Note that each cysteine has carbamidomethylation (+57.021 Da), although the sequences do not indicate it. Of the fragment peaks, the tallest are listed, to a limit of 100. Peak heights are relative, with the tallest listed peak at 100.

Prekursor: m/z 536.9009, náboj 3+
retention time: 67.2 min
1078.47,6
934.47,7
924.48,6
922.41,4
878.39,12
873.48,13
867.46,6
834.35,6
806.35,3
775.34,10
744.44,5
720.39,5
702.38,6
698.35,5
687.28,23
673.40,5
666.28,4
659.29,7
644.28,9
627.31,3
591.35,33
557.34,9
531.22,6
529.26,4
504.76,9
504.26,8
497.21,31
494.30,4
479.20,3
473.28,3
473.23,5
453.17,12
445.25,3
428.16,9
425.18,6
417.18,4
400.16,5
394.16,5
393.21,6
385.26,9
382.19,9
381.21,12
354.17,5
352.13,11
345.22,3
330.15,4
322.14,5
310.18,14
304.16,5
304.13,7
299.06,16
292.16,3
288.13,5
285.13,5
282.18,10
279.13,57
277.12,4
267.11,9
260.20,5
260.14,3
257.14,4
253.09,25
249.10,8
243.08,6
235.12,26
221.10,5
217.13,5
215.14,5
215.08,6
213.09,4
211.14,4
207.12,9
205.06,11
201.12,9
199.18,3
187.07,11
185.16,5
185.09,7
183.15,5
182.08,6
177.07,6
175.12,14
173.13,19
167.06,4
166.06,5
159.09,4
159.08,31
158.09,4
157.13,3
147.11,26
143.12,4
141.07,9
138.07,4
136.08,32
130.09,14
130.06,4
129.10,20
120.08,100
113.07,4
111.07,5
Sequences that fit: {"DAEHPHFPFHDPY": "99%"}
Chemical formula: C76H93N19O21 | Precursor mass error: +0.9 ppm | Bonds covered: 8 of 12 | Species: Dicentrarchus labrax | Neutral mass: 1607.681 Da | Residues whose order the peaks leave open: D1-A2, E3-H4, P5-H6, P8-F9
Annotation: F immonium = 120.08; y2+ = 279.13; Y immonium = 136.08; a2+ = 159.08; int. PFHD = 497.21; b6+ = 687.28; b4+ = 453.17; b2+ = 187.07; y6+ = 775.34; int. PHF = 382.19; a6+ = 659.29; y4+ = 531.22; y1+ = 182.08; a4+ = 425.18; b7+ = 834.35; b9+ = 1078.47; int. FHD = 400.16; y3+ = 394.16; y7+ = 922.41; int. HFPF = 529.26; a7+ = 806.35
Further peaks fit a co-eluting peptide: M[+15.9949]GFEPLAYK (2+), giving y1+ = 147.11; b2+ = 205.06; y2+ = 310.18; b3+ = 352.13; y3+ = 381.21; y4+ = 494.30; y5+ = 591.35; y6+ = 720.39; y7+ = 867.46; y8+ = 924.48

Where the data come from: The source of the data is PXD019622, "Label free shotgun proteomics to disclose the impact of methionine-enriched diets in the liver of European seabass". The analysed material came from Dicentrarchus labrax. Sample conditions: material: liver; time: 85 days of feeding. Proteins were digested with trypsin. Acquisition was done on Q Exactive.